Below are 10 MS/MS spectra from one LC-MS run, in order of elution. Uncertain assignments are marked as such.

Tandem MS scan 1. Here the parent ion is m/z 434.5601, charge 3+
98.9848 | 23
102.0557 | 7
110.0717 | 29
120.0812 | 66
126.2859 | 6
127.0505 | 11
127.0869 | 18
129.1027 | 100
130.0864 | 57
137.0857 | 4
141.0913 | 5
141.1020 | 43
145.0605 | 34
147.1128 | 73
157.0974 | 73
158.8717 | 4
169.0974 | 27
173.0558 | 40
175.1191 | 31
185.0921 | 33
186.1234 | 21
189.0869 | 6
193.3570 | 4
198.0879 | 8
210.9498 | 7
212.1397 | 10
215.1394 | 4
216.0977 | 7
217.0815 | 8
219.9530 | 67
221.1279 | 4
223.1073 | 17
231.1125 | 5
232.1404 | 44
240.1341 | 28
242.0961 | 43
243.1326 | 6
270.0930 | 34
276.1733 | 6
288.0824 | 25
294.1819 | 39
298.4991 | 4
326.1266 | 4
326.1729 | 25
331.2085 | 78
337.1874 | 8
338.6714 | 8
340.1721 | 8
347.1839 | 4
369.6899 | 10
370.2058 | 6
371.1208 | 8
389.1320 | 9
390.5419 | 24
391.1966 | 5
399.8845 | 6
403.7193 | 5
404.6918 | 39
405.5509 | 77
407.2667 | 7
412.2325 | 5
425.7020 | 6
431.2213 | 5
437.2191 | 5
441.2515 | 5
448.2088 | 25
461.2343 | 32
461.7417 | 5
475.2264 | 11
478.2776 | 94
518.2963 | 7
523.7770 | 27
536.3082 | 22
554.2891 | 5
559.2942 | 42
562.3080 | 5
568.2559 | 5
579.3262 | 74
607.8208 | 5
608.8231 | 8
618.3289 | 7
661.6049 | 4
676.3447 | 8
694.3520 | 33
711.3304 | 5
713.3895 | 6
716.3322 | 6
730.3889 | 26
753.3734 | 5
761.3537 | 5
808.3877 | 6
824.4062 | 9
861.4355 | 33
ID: SPAK[Carbamidomethyl]MGHELFK (confidence 0.90)
Assignments:
129.1027	y1-H2O
405.5509	y10+++
157.0974	a2
147.1128	y1
120.0812	F immonium
130.0864	y1-NH3
559.2942	y9++
294.1819	y2
185.0921	b2
861.4355	y7
110.0717	H immonium
523.7770	y8++
730.3889	y6
448.2088	b8++
536.3082	y4
337.1874	y5++
407.2667	y3
102.0557	E immonium
518.2963	y4-H2O
276.1733	y2-H2O
431.2213	y7++
607.8208	y10++
221.1279	b4++
326.1266	int. MGH

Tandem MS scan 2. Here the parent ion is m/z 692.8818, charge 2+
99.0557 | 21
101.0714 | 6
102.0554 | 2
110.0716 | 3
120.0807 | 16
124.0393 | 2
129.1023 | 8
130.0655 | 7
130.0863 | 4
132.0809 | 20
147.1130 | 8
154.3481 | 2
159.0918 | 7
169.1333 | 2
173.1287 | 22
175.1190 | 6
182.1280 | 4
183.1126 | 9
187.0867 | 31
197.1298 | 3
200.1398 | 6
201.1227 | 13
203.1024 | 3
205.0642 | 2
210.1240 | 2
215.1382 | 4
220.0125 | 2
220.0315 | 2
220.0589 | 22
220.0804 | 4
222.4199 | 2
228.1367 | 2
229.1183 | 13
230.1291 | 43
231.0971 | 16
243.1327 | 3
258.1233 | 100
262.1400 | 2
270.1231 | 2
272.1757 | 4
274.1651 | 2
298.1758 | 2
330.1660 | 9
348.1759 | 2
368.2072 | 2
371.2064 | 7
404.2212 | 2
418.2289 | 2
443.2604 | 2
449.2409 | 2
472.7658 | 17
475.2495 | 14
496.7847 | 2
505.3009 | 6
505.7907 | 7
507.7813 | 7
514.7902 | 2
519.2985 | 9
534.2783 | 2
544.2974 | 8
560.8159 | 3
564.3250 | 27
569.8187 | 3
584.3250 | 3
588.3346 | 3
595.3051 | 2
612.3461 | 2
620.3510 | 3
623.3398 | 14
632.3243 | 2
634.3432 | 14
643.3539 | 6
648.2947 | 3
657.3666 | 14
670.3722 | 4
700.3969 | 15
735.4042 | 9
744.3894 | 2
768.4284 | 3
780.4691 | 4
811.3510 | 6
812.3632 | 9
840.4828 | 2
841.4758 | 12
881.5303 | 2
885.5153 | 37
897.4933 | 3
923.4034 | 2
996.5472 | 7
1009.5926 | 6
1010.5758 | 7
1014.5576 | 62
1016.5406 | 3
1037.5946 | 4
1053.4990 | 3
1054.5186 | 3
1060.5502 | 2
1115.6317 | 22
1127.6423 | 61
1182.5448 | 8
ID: AWIEK[Carbamidomethyl]RPVTEV (confidence 0.75)
Assignments:
258.1233	b2
1014.5576	y8
1127.6423	y9
230.1291	a2
885.5153	y7
564.3250	y9++
173.1287	int. VT-CO
231.0971	int. TE
700.3969	y6
657.3666	y10++
634.3432	b10++
229.1183	y2-H2O
201.1227	int. VT
841.4758	b6
519.2985	b8++
330.1660	y3-H2O
183.1126	int. VT-H2O
544.2974	y5
507.7813	y8++
371.2064	b3
996.5472	y8-H2O
159.0918	W immonium
1009.5926	a8
1037.5946	b8
215.1382	int. IE-CO
203.1024	int. TE-CO
569.8187	b9++
243.1327	int. IE
197.1298	int. PV
560.8159	b9-H2O++
102.0554	E immonium
443.2604	y7++
348.1759	y3
169.1333	int. PV-CO
298.1758	int. PVT

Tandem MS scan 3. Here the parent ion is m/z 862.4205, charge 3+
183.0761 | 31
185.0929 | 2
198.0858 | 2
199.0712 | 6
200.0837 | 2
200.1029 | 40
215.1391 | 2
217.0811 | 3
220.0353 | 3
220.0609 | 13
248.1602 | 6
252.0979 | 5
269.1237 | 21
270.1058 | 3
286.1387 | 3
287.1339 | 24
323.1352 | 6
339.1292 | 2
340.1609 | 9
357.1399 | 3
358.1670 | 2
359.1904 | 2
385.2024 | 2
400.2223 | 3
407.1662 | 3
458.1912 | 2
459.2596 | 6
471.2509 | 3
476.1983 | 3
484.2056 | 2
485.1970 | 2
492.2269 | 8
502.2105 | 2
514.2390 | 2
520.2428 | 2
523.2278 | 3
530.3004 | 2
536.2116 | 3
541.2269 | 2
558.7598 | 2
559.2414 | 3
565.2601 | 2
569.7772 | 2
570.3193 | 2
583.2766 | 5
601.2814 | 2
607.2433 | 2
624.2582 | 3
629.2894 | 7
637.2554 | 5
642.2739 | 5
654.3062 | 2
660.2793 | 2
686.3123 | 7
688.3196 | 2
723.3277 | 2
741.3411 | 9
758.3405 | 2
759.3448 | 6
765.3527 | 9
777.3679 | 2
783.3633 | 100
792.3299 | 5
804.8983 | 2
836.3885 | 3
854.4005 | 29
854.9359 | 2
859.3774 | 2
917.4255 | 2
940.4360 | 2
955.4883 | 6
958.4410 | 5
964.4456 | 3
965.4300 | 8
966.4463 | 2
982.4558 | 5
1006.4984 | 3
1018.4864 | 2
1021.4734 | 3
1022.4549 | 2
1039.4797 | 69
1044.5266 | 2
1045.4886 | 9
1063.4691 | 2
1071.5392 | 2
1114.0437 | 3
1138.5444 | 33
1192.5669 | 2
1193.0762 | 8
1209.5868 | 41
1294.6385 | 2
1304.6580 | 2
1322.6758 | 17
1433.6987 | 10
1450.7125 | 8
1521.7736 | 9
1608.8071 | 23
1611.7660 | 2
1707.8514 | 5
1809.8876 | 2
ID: AQSASETTTVSAQLAVGQAPGHDETK as its M+1 isotope (confidence 0.99)
Assignments:
783.3633	y7
1039.4797	y10
1209.5868	y12
200.1029	b2
1138.5444	y11
183.0761	b2-NH3
854.4005	y8
287.1339	b3
1608.8071	y16
269.1237	b3-H2O
1322.6758	y13
1433.6987	y14-NH3
1521.7736	y15
1045.4886	b11-H2O
765.3527	y7-H2O
340.1609	b4-H2O
1450.7125	y14
965.4300	y9-NH3
492.2269	y4
1193.0762	y24++
629.2894	y5
686.3123	y6
248.1602	y2
955.4883	y19++
759.3448	b8-H2O 13C
199.0712	int. SE-H2O
982.4558	y9
1707.8514	y17
958.4410	b10-H2O
637.2554	int. PGHDET
407.1662	int. PGHD
270.1058	b3-NH3
836.3885	y8-H2O
1021.4734	y10-H2O
1114.0437	y22++
964.4456	y9-H2O
217.0811	int. SE
536.2116	int. PGHDE
804.8983	y16++
1022.4549	y10-NH3
1304.6580	y13-H2O
359.1904	y3-H2O
859.3774	b9-H2O
1192.5669	y12-NH3
758.3405	b8-H2O
520.2428	y10++
358.1670	b4
569.7772	y11++

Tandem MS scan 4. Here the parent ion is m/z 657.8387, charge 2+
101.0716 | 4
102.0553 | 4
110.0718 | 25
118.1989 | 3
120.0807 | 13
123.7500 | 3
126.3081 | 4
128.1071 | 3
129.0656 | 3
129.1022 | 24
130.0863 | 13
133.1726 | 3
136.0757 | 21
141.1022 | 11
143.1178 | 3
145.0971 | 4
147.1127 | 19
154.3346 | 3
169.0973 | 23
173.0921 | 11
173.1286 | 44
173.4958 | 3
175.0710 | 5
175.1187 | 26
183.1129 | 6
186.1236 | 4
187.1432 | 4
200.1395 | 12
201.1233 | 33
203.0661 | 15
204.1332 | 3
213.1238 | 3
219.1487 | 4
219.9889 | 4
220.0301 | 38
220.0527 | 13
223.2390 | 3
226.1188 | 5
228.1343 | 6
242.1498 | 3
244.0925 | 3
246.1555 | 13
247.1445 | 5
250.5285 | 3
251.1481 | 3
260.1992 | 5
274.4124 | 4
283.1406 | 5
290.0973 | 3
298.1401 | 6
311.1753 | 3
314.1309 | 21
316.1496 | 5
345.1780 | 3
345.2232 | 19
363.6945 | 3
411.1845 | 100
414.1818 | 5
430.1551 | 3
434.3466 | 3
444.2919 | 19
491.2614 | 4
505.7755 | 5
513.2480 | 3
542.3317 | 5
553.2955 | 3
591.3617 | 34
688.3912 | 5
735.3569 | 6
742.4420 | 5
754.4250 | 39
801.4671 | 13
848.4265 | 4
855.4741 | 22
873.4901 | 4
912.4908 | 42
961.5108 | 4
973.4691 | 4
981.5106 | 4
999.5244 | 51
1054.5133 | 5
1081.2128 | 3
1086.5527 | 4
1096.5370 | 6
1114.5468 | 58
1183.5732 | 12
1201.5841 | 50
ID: ISDSGTYFVVAR (confidence 0.99)
Assignments:
1114.5468	y10
999.5244	y9
1201.5841	y11
173.1286	a2
912.4908	y8
754.4250	y6
591.3617	y5
201.1233	b2
175.1187	y1
855.4741	y7
136.0757	Y immonium
444.2919	y4
345.2232	y3
203.0661	int. SD
120.0807	F immonium
246.1555	y2
1183.5732	y11-H2O
183.1129	b2-H2O
1096.5370	y10-H2O
298.1401	b3-H2O
247.1445	int. FV
316.1496	b3
175.0710	int. SD-CO
491.2614	y9-H2O++
981.5106	y9-H2O
219.1487	int. FV-CO
290.0973	int. SDS

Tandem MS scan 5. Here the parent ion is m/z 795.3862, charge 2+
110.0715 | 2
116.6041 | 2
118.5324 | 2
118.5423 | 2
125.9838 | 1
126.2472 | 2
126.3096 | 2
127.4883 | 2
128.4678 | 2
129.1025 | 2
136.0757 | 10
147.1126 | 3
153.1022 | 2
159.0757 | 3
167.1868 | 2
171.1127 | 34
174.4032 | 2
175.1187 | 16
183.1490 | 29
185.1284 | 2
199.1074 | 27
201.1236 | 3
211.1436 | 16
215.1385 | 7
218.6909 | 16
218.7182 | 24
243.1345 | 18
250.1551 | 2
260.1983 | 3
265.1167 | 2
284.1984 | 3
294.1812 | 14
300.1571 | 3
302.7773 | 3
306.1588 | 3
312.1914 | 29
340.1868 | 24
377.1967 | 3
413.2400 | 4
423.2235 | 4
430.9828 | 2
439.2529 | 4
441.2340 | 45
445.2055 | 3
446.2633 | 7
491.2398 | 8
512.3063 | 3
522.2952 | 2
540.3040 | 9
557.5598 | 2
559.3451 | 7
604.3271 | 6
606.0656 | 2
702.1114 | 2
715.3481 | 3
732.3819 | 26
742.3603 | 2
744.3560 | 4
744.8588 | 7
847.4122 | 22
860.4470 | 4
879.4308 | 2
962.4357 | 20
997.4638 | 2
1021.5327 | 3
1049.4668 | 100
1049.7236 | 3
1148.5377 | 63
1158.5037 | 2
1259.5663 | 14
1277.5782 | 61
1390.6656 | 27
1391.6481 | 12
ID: TPIEVSDDQLNAMR as its M+1 isotope (confidence 0.99)
Assignments:
1049.4668	y9
1148.5377	y10
1277.5782	y11
441.2340	b4
171.1127	a2
183.1490	int. PI-CO
312.1914	b3
1390.6656	y12
199.1074	b2
732.3819	y6
340.1868	int. PIE
847.4122	y7
962.4357	y8
243.1345	int. IE
211.1436	int. PI
175.1187	y1
294.1812	b3-H2O
1259.5663	y11-H2O
540.3040	b5
491.2398	y4
215.1385	int. IE-CO
744.8588	y13++ 13C
604.3271	y5
439.2529	int. PIEV
744.3560	y13++
413.2400	a4
423.2235	b4-H2O
377.1967	y3
512.3063	a5
306.1588	y2
284.1984	a3
715.3481	y6-NH3
522.2952	b5-H2O
742.3603	b7

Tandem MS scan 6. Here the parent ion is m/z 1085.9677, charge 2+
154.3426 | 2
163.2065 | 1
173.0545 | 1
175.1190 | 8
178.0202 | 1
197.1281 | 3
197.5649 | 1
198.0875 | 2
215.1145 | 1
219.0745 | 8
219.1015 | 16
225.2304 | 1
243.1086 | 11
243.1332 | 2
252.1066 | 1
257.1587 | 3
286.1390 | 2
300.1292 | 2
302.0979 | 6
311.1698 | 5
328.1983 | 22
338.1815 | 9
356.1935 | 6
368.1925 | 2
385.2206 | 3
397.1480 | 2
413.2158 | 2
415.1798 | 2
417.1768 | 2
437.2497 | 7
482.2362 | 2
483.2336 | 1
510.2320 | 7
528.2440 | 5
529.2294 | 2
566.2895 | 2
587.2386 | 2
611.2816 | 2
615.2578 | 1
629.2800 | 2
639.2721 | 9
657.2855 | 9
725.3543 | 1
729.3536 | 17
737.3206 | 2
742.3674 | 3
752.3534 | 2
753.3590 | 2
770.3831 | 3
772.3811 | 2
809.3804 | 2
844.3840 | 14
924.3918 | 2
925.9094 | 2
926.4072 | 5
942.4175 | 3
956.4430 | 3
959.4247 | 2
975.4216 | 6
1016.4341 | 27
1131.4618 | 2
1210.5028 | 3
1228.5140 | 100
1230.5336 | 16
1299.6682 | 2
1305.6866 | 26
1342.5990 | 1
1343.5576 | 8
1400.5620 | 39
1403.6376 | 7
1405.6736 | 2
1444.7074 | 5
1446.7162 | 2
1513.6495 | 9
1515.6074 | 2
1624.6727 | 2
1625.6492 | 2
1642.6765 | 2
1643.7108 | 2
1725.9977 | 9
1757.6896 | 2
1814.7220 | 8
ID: AGGGIGDEIGDPDGDDYEVYR as its M+1 isotope (confidence 0.99)
Assignments:
1228.5140	y10
1400.5620	y12
1016.4341	y8
328.1983	a5
729.3536	y5
844.3840	y6
243.1086	b4
338.1815	y2
1513.6495	y13
639.2721	b8-H2O
657.2855	b8
1343.5576	y11
1814.7220	y16
175.1190	y1
437.2497	y3
510.2320	b7-H2O
356.1935	b5
302.0979	int. GDE
528.2440	b7
385.2206	a6
1210.5028	y10-H2O
942.4175	b11
415.1798	int. IGDE
1131.4618	y9
753.3590	b9-H2O 13C
809.3804	b10-H2O
286.1390	int. IGD
413.2158	b6
1642.6765	y14
1625.6492	y14-NH3
243.1332	int. EI
752.3534	b9-H2O
1624.6727	y14-H2O
959.4247	y7
566.2895	y4
173.0545	int. GD
215.1145	a4

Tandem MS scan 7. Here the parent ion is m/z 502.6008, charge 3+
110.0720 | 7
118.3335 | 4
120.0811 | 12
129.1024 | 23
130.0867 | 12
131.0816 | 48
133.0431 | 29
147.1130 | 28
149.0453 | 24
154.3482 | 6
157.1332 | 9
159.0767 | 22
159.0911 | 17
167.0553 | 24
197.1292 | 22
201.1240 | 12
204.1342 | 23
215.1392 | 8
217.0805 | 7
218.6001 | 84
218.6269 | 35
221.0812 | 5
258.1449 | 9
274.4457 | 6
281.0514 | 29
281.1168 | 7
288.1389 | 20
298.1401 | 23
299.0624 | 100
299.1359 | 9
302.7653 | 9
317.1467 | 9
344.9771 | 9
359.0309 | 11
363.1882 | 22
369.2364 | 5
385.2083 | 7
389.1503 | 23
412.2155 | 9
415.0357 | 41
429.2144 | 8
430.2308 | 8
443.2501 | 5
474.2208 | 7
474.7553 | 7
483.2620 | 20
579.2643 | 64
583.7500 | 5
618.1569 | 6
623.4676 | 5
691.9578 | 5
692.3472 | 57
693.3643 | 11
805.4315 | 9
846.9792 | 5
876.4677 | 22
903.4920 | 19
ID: SASAIAQALLSESEK as its M+1 isotope (confidence 0.99)
Assignments:
579.2643	y5
692.3472	y6
131.0816	a2
147.1130	y1
129.1024	y1-H2O
876.4677	y8
363.1882	y3
159.0767	b2
483.2620	b6-H2O
130.0867	y1-NH3
805.4315	y7
317.1467	b4
299.1359	b4-H2O
258.1449	y2-H2O
412.2155	b5-H2O
430.2308	b5
474.2208	y4-H2O
443.2501	int. LLSE

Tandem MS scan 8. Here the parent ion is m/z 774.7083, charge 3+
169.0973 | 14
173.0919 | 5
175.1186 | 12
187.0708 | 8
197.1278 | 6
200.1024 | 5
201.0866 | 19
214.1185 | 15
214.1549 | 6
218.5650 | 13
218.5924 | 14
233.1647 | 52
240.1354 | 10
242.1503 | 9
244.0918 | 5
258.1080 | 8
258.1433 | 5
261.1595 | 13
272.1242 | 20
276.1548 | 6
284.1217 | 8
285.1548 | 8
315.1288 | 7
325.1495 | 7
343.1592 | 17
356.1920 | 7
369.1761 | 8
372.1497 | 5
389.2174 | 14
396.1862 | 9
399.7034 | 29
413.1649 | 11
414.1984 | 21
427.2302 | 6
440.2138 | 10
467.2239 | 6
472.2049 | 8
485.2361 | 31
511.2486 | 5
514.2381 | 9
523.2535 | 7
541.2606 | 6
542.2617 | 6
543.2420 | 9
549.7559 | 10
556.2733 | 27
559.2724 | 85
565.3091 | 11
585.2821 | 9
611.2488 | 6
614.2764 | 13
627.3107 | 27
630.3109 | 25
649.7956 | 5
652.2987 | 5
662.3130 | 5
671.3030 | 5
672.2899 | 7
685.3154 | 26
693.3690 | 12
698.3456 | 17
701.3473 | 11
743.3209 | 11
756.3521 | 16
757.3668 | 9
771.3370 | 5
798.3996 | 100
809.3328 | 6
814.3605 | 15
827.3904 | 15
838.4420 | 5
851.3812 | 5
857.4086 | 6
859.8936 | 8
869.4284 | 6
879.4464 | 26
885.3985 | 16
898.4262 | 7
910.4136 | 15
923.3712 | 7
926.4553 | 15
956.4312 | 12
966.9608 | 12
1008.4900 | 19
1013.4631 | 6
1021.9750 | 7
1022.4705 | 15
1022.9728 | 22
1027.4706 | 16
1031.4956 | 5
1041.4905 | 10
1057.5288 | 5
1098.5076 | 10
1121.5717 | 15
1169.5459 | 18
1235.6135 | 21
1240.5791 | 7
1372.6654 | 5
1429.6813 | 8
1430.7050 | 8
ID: FIQLTC[Carbamidomethyl]EGHNLEWQNYLR as its M+1 isotope (confidence 0.99)
Assignments:
233.1647	a2
879.4464	y6
1022.9728	y16-NH3++ 13C
1235.6135	y9
1008.4900	y7
1121.5717	y8
910.4136	y14++
1022.4705	y16-NH3++
389.2174	b3
261.1595	b2
693.3690	y5
966.9608	y15++
175.1186	y1
565.3091	y4
859.8936	y13++
1429.6813	y11
1021.9750	y16-H2O++
1372.6654	y10
851.3812	y13-NH3++

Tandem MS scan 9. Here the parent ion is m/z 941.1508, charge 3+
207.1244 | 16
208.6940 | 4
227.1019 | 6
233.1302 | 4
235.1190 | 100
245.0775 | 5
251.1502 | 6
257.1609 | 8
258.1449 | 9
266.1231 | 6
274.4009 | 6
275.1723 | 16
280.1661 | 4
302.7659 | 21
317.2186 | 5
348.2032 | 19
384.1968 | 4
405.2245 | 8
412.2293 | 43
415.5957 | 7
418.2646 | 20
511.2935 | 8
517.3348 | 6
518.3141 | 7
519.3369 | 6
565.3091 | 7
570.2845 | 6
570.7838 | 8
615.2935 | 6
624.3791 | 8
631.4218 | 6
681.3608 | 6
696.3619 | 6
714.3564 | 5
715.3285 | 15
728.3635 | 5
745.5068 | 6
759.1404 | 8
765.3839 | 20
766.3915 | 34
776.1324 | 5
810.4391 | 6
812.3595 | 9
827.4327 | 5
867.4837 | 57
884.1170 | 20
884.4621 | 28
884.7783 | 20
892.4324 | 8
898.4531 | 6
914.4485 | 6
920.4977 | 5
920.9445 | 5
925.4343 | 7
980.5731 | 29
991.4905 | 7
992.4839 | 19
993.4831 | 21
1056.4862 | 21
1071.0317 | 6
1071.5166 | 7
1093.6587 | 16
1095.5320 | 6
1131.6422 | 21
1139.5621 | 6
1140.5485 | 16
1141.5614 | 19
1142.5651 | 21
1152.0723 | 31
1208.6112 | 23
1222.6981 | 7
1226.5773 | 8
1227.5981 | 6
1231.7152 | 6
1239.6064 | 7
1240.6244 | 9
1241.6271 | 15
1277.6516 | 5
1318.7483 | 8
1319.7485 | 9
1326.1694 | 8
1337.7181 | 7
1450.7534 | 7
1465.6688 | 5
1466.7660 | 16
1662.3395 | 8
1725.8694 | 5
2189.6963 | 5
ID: GIPHIYEGDLMKEDELLGWLVHQK as its M+1 isotope (confidence 0.99)
Assignments:
867.4837	y7
412.2293	y3
1152.0723	y19++
980.5731	y8
1208.6112	y20++
884.1170	y22+++
348.2032	int. IPH
1466.7660	y12
1093.6587	y9
275.1723	y2
258.1449	y2-NH3
257.1609	y2-H2O
511.2935	y4
624.3791	y5
1226.5773	b11
405.2245	b4
518.3141	b5
1337.7181	y11
1222.6981	y10
681.3608	b6
1095.5320	b10
920.9445	b16++
1725.8694	y14

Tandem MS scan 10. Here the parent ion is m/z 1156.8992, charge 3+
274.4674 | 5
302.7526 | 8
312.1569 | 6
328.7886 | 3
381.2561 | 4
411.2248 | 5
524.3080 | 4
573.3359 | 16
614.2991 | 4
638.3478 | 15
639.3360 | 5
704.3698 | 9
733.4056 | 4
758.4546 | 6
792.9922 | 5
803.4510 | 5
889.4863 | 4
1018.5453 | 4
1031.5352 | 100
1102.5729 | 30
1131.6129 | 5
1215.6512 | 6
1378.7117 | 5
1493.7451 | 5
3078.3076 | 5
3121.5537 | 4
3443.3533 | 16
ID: INPVDVLDTSSEC[Carbamidomethyl]IN[Deamidated]GFIDYLAPMVMPTSLR (confidence 0.75); INPVDVLDTSSEC[Carbamidomethyl]INGFIDYLAPMVMPTSLR as its M+1 isotope (confidence 0.15)
Assignments for the leading candidate:
1031.5352	y9
1102.5729	y10
573.3359	y5
638.3478	b6
704.3698	y6
312.1569	int. PVD
1215.6512	y11
803.4510	y7
1493.7451	y13
1378.7117	y12
639.3360	int. PVDVLD
411.2248	int. PVDV
524.3080	int. PVDVL

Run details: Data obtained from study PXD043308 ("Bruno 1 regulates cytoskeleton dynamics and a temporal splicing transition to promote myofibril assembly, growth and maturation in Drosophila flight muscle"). Sample from Drosophila melanogaster. The study examines how the CELF family RNA-binding protein Bruno 1 (Bru1) controls myofibril assembly, growth and maturation and a developmental splicing transition in Drosophila indirect flight muscle. Whole-proteome label-free mass spectrometry compared control (w1118) and bru1 mutant (bru1M2) flight muscle at 72 h after puparium formation and in 1-day adults, with 4 biological replicates per genotype, alongside mRNA-Seq. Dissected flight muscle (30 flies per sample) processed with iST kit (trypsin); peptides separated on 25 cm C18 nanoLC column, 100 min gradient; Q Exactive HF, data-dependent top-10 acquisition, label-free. Sample conditions: material: flight muscle. The digest was prepared with trypsin. Mass spectrometer Q Exactive HF, fragmentation HCD.